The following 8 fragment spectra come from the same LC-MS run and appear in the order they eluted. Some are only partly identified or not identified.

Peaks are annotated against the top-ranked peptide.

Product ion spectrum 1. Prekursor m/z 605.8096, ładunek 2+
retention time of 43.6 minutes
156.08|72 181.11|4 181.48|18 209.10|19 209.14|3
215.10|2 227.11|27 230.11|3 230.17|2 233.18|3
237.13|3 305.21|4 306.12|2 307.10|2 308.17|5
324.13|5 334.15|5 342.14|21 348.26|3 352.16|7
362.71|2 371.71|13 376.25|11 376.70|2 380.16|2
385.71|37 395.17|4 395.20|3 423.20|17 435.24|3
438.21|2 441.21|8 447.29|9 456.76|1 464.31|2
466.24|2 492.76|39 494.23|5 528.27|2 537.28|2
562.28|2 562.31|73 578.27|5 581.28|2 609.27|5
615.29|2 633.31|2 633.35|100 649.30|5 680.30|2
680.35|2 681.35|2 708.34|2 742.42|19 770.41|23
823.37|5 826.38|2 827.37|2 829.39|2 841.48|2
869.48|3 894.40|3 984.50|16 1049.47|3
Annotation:
- y1, 156.08
- y2, 227.11
- y3, 342.14
- y4, 441.21
- y5, 578.27
- y6, 649.30
- b1, 376.25
- b2, 447.29
- b3, 562.31
- b4, 633.35
- b5, 770.41
- b5++, 385.71
- b6, 869.48
- b6++, 435.24
- b7, 984.50
- b7++, 492.76
- b8++, 528.27
- y2-H2O, 209.10
- y3-H2O, 324.13
- y4-H2O, 423.20
- b5-H2O++, 376.70
- a1, 348.26
- a5, 742.42
- a6, 841.48
- HV-CO internal, 209.14
- VD internal, 215.10
- HV internal, 237.13
- AHV internal, 308.17
- HVD internal, 352.16
- ADAH internal, 395.17
- tag ion, 305.21
Peptide call: (+304.21)-AADAHVDAH - high, 99%
Precursor mass error: -1.4 ppm
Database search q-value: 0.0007
Precursor neutral mass: 1209.605 Da

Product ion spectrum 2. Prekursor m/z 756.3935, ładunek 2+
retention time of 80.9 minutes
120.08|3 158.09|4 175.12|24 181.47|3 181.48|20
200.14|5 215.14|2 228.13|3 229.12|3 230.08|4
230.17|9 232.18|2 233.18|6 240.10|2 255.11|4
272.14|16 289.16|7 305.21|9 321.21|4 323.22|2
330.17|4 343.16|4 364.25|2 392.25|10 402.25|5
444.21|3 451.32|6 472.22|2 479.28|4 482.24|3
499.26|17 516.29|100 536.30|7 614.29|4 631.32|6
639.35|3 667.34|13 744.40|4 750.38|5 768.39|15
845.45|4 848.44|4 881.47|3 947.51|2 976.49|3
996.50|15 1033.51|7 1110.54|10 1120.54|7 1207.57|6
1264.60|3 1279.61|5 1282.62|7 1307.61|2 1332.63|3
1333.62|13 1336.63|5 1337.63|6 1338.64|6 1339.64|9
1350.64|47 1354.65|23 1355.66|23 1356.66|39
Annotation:
- y1, 175.12
- y2, 289.16
- y3, 402.25
- y4, 516.29
- y5, 631.32
- y6, 744.40
- y7, 845.45
- y8, 976.49
- y9, 1033.51
- y10, 1120.54
- b1, 392.25
- b2, 479.28
- b3, 536.30
- b4, 667.34
- b5, 768.39
- b6, 881.47
- b7, 996.50
- b8, 1110.54
- y1-NH3, 158.09
- y2-NH3, 272.14
- y4-NH3, 499.26
- y5-NH3, 614.29
- b5-H2O, 750.38
- a1, 364.25
- a4, 639.35
- NI-CO internal, 200.14
- TL internal, 215.14
- NI internal, 228.13
- LD internal, 229.12
- DN internal, 230.08
- TLD internal, 330.17
- LDN internal, 343.16
- TLDN internal, 444.21
- tag ion, 305.21
Peptide call: (+304.21)-SSGMTLDNINR - high, 99%
Precursor mass error: -0.7 ppm
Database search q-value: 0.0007
Precursor neutral mass: 1510.772 Da

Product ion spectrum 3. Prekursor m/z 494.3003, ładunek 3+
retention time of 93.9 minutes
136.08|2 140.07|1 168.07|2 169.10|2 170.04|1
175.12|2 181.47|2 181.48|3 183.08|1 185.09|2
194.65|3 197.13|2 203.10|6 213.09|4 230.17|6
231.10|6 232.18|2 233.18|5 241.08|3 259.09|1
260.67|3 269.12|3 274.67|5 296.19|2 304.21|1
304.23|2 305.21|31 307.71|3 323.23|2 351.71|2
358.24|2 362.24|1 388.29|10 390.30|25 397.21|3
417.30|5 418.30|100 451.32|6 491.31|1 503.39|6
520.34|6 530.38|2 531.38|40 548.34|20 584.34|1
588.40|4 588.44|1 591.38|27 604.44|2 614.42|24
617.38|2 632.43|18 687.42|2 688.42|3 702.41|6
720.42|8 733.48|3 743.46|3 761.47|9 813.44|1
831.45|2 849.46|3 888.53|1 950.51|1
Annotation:
- y1, 451.32
- y2, 520.34
- y2++, 260.67
- y3, 591.38
- y3++, 296.19
- y4, 720.42
- y5, 849.46
- y6, 950.51
- b1, 418.30
- b2, 531.38
- b3, 632.43
- b4, 761.47
- y4-H2O, 702.41
- y4-H2O++, 351.71
- y5-H2O, 831.45
- b3-H2O, 614.42
- b4-H2O, 743.46
- a1, 390.30
- a2, 503.39
- a3, 604.44
- a4, 733.48
- TE-CO internal, 203.10
- TE-H2O internal, 213.09
- TE internal, 231.10
- EE-H2O internal, 241.08
- EE internal, 259.09
- tag ion, 305.21
Peptide call: (+304.21)-LITEEAS(-18.01)K(+304.21) - fairly high, 90%
Precursor mass error: -0.2 ppm
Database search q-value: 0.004
Precursor neutral mass: 1479.879 Da

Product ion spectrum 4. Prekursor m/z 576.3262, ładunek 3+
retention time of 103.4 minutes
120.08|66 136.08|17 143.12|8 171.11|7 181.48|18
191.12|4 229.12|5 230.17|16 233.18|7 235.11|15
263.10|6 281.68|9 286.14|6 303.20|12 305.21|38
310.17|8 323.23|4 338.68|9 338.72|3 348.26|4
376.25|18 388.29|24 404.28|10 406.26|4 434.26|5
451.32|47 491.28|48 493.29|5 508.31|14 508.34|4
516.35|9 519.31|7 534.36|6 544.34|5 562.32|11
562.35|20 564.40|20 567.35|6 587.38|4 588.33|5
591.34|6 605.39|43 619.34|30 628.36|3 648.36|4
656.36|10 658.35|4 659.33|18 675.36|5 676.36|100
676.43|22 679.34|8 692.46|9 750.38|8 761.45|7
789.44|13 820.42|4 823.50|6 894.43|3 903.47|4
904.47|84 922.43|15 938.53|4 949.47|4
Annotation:
- y1, 451.32
- y2, 534.36
- y3, 605.39
- y3++, 303.20
- y4, 676.43
- y4++, 338.72
- y5, 823.50
- y6, 938.53
- b1, 376.25
- b2, 491.28
- b3, 619.34
- b4, 676.36
- b5, 789.44
- b6, 904.47
- y2-H2O, 516.35
- y3-H2O, 587.38
- b4-H2O, 658.35
- b4-NH3, 659.33
- a1, 348.26
- a3, 591.34
- a4, 648.36
- a5, 761.45
- GL-CO internal, 143.12
- GL internal, 171.11
- LD internal, 229.12
- DF-CO internal, 235.11
- DF internal, 263.10
- GLD internal, 286.14
- imm F, 120.08
- tag ion, 305.21
Peptide call: (+304.21)-ADQGLDFAAT(-18.01)K(+304.21) - fairly high, 90%
Precursor mass error: +1.2 ppm
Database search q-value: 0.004
Precursor neutral mass: 1725.957 Da

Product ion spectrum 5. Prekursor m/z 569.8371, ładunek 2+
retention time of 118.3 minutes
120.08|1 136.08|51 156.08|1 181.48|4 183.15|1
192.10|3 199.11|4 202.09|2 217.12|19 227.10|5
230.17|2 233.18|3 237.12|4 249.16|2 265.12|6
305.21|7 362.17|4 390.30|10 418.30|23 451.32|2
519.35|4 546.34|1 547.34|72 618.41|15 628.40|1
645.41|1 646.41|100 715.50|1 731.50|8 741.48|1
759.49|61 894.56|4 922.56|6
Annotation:
- y2, 217.12
- b1, 418.30
- b2, 547.34
- b3, 646.41
- b4, 759.49
- b5, 922.56
- y2-H2O, 199.11
- y3-H2O, 362.17
- b3-H2O, 628.40
- b4-H2O, 741.48
- a1, 390.30
- a2, 519.35
- a3, 618.41
- a4, 731.50
- a5, 894.56
- YT-CO internal, 237.12
- YT internal, 265.12
- imm Y, 136.08
- tag ion, 305.21
Peptide call: (+304.21)-IEVLYTP - fairly high, 95%
Precursor mass error: -0.9 ppm
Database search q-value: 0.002
Precursor neutral mass: 1137.660 Da

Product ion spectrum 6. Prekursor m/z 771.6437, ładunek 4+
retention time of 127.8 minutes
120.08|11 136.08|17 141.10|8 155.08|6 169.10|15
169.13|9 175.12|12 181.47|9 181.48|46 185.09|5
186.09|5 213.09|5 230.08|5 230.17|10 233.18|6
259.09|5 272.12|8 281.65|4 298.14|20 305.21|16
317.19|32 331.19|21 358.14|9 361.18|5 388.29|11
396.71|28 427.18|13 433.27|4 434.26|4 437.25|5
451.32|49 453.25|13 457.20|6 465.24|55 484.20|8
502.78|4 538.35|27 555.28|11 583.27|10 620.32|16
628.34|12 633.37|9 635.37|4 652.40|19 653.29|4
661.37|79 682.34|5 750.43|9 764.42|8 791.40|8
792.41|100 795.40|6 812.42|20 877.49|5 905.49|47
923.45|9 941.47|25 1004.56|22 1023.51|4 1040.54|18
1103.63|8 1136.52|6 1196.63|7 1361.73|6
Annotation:
- y1, 451.32
- y2, 538.35
- y3, 652.40
- y4, 812.42
- y5, 941.47
- y6, 1040.54
- y8, 1196.63
- b1, 465.24
- b3, 661.37
- b4, 792.41
- b5, 905.49
- b6, 1004.56
- b7, 1103.63
- y3-NH3, 635.37
- y4-NH3, 795.40
- y5-H2O, 923.45
- y6-NH3, 1023.51
- a1, 437.25
- a3, 633.37
- a4, 764.42
- a5, 877.49
- AP-CO internal, 141.10
- AP internal, 169.10
- NA internal, 186.09
- DN internal, 230.08
- EE internal, 259.09
- VGD internal, 272.12
- PAE internal, 298.14
- GDNA internal, 358.14
- PAEE internal, 427.18
- PAEEG internal, 484.20
- PAEEGV internal, 583.27
- tag ion, 305.21
Peptide call: (+304.21)-C(+57.02)PVMLVVGDNAPAEEGVVEC(+57.02)NSK(+304.21) selected as M+1 - high, 99%
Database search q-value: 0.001
Precursor neutral mass: 3082.546 Da (M+1 peak)

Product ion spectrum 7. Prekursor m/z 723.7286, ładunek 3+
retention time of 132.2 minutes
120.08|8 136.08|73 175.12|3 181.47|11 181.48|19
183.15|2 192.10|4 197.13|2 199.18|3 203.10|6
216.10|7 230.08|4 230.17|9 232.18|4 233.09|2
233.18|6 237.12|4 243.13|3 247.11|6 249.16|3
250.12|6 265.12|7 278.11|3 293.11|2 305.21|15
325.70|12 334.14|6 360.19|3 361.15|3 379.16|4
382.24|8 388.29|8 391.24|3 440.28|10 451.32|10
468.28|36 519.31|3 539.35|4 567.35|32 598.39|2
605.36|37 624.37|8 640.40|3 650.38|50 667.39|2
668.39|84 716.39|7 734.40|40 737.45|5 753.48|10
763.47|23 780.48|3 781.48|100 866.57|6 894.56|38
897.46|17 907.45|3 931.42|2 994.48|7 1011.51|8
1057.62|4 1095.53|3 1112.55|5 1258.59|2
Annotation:
- y1, 451.32
- y3, 605.36
- y4, 734.40
- y5, 897.46
- y6, 1011.51
- y7, 1112.55
- b1, 468.28
- b2, 567.35
- b3, 668.39
- b4, 781.48
- b5, 894.56
- b6, 1057.62
- y4-H2O, 716.39
- y6-NH3, 994.48
- y7-NH3, 1095.53
- y8-NH3, 1258.59
- b3-H2O, 650.38
- b4-H2O, 763.47
- a1, 440.28
- a2, 539.35
- a3, 640.40
- a4, 753.48
- a5, 866.57
- TN internal, 216.10
- YT-CO internal, 237.12
- YT-H2O internal, 247.11
- NY-CO internal, 250.12
- YT internal, 265.12
- NY internal, 278.11
- YE internal, 293.11
- YTN-H2O internal, 361.15
- YTN internal, 379.16
- imm Y, 136.08
- tag ion, 305.21
Peptide call: (+304.21)-YVTLIYTNYEN(-17.03)GK(+304.21) - medium, 75%
Precursor neutral mass: 2168.164 Da

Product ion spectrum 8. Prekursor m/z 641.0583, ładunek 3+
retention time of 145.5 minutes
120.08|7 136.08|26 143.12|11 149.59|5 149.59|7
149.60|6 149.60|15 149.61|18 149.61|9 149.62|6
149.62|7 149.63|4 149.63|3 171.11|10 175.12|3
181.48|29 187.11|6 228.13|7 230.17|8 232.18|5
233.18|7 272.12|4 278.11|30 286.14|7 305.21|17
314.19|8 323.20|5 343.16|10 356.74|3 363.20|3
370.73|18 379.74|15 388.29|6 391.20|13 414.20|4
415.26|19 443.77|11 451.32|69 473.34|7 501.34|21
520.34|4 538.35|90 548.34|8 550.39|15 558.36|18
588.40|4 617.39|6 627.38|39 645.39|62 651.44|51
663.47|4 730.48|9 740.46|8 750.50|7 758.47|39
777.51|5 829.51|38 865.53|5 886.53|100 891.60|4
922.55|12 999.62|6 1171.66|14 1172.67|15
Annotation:
- y1, 451.32
- y2, 538.35
- y3, 651.44
- y4, 750.50
- y5, 865.53
- y6, 922.55
- b2, 501.34
- b3, 558.36
- b4, 645.39
- b5, 758.47
- b6, 829.51
- b7, 886.53
- b8, 999.62
- b10, 1171.66
- y2-H2O, 520.34
- b4-H2O, 627.38
- b5-H2O, 740.46
- a2, 473.34
- a4, 617.39
- a5, 730.48
- GI-CO internal, 143.12
- GI internal, 171.11
- GIG internal, 228.13
- GDV internal, 272.12
- IGD internal, 286.14
- GIGD internal, 343.16
- tag ion, 305.21
- b10 iso1, 1172.67
Peptide call: (+304.21)-PVGSLAGIGDVLSK(+304.21) - fairly high, 90%
Precursor mass error: -0.5 ppm
Precursor neutral mass: 1920.153 Da

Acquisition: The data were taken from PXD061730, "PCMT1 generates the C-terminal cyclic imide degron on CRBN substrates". Organisms in this study: Homo sapiens and Mus musculus. The study tests whether the enzyme PCMT1 forms the C-terminal cyclic imide degron recognised by cereblon (CRBN), and how PCMT1 and CRBN regulate substrates such as GLUL and PPA1. The deposited runs are high-pH fractions of one TMT-multiplexed proteome of hippocampus from wild-type and Crbn knockout mice, with 4 mice per genotype. Sample details: run type: fraction series; material: hippocampus; tmt channels: wild type and Crbn knockout mice (4 each); fraction: 4. The digest was prepared with trypsin. Instrument: Orbitrap Eclipse (fragmentation by HCD).